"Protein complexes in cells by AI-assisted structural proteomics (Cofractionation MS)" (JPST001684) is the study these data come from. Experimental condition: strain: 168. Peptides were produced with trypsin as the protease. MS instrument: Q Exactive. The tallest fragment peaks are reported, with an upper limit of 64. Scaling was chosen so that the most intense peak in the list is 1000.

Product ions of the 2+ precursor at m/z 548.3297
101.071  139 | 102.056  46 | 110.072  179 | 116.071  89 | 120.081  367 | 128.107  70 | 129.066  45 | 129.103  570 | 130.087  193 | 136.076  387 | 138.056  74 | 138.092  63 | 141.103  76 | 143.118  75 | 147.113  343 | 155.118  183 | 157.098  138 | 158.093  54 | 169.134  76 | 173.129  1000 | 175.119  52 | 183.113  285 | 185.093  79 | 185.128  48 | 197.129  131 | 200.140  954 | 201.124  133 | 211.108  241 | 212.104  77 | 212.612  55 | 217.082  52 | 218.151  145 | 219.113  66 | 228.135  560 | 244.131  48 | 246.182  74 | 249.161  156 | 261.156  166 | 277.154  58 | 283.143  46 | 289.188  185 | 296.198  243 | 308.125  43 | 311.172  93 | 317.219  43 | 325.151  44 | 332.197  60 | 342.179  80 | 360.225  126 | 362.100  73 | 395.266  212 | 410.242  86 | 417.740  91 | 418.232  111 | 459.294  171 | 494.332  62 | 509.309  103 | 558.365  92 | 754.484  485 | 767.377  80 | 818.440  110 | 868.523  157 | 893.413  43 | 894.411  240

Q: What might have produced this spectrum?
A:
* NLNPVVVVNK (very high, 99%)

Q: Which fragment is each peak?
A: 129.103 [y1-H2O] | 130.087 [y1-NH3] | 147.113 [y1] | 200.140 [a2] | 211.108 [b2-NH3] | 228.135 [b2] | 244.131 [y2-NH3] | 261.156 [y2] | 296.198 [internal PVV] | 311.172 [internal NPV] | 325.151 [b3-NH3] | 342.179 [b3] | 360.225 [y3] | 395.266 [internal PVVV] | 410.242 [internal NPVV] | 459.294 [y4] | 494.332 [internal PVVVV] | 558.365 [y5] | 754.484 [y7] | 868.523 [y8]

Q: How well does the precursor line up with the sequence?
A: Computed m/z 548.3297, giving 0.0 ppm error.

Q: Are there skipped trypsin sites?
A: There are none.